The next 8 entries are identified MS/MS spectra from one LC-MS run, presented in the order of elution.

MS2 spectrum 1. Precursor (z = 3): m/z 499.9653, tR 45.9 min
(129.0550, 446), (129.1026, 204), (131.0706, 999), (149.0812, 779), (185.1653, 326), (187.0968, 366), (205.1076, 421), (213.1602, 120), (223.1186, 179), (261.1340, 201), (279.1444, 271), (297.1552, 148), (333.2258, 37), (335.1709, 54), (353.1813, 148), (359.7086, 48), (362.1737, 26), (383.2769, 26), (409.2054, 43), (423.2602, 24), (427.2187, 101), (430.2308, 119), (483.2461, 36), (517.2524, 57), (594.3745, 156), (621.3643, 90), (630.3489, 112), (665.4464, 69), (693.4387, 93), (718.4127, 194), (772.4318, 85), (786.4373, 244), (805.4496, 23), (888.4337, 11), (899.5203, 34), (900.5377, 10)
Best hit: ILRPNVSPPTYIK
Posterior probability: 0.90
Share of listed intensity explained: 15% | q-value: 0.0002
Identified fragments:
m/z 129.1026: y1-H2O
m/z 718.4127: y6
m/z 594.3745: b5
m/z 693.4387: b6
m/z 621.3643: y5
m/z 665.4464: a6
m/z 359.7086: y6++
m/z 383.2769: b3
m/z 423.2602: y3
m/z 805.4496: y7

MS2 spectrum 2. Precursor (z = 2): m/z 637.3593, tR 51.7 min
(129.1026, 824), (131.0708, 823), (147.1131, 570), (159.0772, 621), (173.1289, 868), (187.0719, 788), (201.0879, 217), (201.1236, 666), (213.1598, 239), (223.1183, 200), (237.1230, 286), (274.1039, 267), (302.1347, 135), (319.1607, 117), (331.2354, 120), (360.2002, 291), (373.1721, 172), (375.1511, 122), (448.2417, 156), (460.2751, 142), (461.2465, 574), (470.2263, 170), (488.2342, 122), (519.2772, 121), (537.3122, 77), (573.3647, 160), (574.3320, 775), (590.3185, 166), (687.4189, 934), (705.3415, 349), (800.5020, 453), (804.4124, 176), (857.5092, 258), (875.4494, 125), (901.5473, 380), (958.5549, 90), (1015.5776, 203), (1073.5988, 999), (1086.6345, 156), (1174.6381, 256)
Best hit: VTGDTLLLTGQR
Posterior probability: 0.99
Share of listed intensity explained: 52% | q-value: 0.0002
Identified fragments:
m/z 1073.5988: y10
m/z 687.4189: y6
m/z 173.1289: a2
m/z 574.3320: y5
m/z 201.1236: b2
m/z 159.0772: int. TG
m/z 461.2465: y4
m/z 800.5020: y7
m/z 901.5473: y8
m/z 360.2002: y3
m/z 274.1039: int. TGD
m/z 1174.6381: y11
m/z 373.1721: b4
m/z 375.1511: int. TGDT

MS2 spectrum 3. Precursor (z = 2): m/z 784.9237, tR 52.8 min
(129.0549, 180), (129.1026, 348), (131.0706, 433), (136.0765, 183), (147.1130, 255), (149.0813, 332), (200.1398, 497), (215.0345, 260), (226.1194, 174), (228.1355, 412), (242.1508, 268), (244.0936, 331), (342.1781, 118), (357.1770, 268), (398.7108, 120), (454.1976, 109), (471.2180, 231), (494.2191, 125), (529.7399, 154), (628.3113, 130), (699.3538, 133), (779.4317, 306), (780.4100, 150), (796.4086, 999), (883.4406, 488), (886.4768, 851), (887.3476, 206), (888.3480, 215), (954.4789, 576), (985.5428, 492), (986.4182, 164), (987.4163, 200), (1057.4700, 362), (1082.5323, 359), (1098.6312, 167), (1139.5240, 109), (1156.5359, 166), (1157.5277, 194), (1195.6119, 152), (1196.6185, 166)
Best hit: NLNELVGNNQNVIK
Posterior probability: 0.90
Share of listed intensity explained: 33% | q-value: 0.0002
Identified fragments:
m/z 886.4768: y8
m/z 200.1398: a2
m/z 985.5428: y9
m/z 228.1355: b2
m/z 129.1026: y1-H2O
m/z 357.1770: int. LNE
m/z 147.1130: y1
m/z 471.2180: b4
m/z 1098.6312: y10
m/z 342.1781: b3
m/z 454.1976: b4-NH3

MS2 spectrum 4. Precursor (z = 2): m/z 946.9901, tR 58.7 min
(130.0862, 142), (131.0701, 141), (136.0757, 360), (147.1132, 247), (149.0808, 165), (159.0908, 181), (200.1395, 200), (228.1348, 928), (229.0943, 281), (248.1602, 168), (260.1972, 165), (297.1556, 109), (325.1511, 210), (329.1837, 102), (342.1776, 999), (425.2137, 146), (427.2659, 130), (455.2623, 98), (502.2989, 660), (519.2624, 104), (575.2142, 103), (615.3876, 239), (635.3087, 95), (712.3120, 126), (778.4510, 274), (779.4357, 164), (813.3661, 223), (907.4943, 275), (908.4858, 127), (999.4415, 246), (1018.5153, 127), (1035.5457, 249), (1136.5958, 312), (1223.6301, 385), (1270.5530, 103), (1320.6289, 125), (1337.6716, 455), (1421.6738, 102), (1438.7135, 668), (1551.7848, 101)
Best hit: INNLTNSTQEYINQIK
Posterior probability: 0.99
Share of listed intensity explained: 75% | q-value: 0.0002
Identified fragments:
m/z 342.1776: b3
m/z 228.1348: b2
m/z 1438.7135: y12
m/z 502.2989: y4
m/z 1337.6716: y11
m/z 1223.6301: y10
m/z 136.0757: Imm-Y
m/z 1136.5958: y9
m/z 229.0943: int. NN
m/z 907.4943: y7
m/z 778.4510: y6
m/z 1035.5457: y8
m/z 147.1132: y1
m/z 615.3876: y5
m/z 325.1511: b3-NH3
m/z 200.1395: a2
m/z 260.1972: y2
m/z 130.0862: y1-NH3
m/z 427.2659: a4
m/z 1018.5153: y8-NH3
m/z 329.1837: int. NLT
m/z 455.2623: b4

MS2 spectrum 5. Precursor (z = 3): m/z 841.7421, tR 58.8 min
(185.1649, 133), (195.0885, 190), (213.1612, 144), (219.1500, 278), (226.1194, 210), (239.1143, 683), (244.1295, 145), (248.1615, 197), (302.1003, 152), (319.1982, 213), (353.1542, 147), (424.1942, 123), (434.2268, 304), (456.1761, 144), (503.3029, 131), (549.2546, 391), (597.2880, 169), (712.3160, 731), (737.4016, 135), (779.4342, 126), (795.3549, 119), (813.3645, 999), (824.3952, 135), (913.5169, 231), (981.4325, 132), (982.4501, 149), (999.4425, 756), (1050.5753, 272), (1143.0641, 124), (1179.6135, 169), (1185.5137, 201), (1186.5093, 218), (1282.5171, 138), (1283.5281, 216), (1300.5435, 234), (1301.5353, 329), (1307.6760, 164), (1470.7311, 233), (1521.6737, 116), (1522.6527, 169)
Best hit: THNAMNVDAVYQEHVSYIYLR
Posterior probability: 0.90
Share of listed intensity explained: 22% | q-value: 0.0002
Identified fragments:
m/z 239.1143: b2
m/z 1050.5753: y8
m/z 1470.7311: y11
m/z 913.5169: y7
m/z 1179.6135: y9
m/z 1307.6760: y10
m/z 353.1542: b3
m/z 1143.0641: y19++
m/z 424.1942: b4

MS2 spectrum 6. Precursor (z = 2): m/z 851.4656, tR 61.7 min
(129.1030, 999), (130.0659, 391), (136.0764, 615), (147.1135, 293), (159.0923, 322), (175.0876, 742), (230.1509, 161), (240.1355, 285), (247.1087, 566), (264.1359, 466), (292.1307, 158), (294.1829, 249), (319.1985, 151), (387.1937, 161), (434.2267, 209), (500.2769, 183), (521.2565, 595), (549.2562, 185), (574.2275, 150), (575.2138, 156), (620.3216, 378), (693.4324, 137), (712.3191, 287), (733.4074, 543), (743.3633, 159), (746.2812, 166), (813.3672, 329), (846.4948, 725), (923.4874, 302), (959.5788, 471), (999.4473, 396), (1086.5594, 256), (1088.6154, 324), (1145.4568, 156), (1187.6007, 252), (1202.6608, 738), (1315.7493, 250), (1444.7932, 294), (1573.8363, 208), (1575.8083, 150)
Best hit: KEEINEIILVGGMTR
Posterior probability: 0.99
Share of listed intensity explained: 40% | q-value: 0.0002
Identified fragments:
m/z 1202.6608: y11
m/z 846.4948: y8
m/z 521.2565: y5
m/z 733.4074: y7
m/z 959.5788: y9
m/z 620.3216: y6
m/z 1088.6154: y10
m/z 1444.7932: y13
m/z 240.1355: b2-H2O
m/z 1315.7493: y12
m/z 1573.8363: y14
m/z 500.2769: b4
m/z 387.1937: b3
m/z 230.1509: a2
m/z 743.3633: b6

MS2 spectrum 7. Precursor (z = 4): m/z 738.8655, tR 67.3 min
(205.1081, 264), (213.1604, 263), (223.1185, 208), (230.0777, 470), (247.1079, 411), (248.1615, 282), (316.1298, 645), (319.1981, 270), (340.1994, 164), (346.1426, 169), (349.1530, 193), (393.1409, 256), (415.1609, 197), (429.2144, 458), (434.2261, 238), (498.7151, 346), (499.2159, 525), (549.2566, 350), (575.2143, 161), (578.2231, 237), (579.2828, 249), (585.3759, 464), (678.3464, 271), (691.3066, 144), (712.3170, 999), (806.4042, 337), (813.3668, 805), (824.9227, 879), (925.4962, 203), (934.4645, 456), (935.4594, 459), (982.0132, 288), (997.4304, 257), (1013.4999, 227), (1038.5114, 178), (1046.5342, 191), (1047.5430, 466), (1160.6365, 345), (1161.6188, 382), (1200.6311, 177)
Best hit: NDYGQLGIENSIGDLYSHEVYPNKVK
Posterior probability: 0.90
Share of listed intensity explained: 25% | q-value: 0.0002
Identified fragments:
m/z 824.9227: y14++
m/z 230.0777: b2
m/z 585.3759: y5
m/z 982.0132: y17++
m/z 393.1409: b3
m/z 578.2231: b5
m/z 349.1530: int. YGQ
m/z 1046.5342: y18++
m/z 1200.6311: y10
m/z 340.1994: int. PNK
m/z 691.3066: b6

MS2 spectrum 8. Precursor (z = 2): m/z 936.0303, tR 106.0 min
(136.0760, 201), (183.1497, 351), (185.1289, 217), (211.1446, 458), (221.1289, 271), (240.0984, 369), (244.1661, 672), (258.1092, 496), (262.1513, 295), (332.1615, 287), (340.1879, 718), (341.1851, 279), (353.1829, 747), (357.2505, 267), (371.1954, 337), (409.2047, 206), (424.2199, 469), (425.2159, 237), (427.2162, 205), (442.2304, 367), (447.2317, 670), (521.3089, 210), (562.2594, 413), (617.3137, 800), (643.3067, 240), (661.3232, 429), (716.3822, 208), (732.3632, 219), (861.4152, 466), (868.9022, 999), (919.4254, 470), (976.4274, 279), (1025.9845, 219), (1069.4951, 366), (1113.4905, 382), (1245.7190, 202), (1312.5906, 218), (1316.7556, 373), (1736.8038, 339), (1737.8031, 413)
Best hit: EQLAIAEFAESLLVIPK
Posterior probability: 0.90
Share of listed intensity explained: 28% | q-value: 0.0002
Identified fragments:
m/z 353.1829: b3-H2O
m/z 244.1661: y2
m/z 258.1092: b2
m/z 424.2199: b4-H2O
m/z 1316.7556: y12
m/z 240.0984: b2-H2O
m/z 442.2304: b4
m/z 371.1954: b3
m/z 357.2505: y3
m/z 1245.7190: y11

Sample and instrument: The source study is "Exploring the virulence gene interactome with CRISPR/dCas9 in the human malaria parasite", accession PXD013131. Taxon: Plasmodium falciparum 3D7. The study identifies proteins associated with var virulence gene regulatory elements in Plasmodium falciparum by targeting a tagged, catalytically inactive Cas9 to var promoters or introns, cross-linking, and immunoprecipitating chromatin for label-free proteomics. A non-targeted dCas9 strain served as background control, with replicate immunoprecipitations per strain. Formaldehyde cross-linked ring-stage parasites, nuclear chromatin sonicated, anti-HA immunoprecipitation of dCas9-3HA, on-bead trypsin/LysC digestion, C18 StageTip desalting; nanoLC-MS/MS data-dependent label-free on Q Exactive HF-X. Sample conditions: strain: 3D7. Protease used: trypsin. Fragmentation was carried out by HCD, with Q Exactive HF-X as the instrument.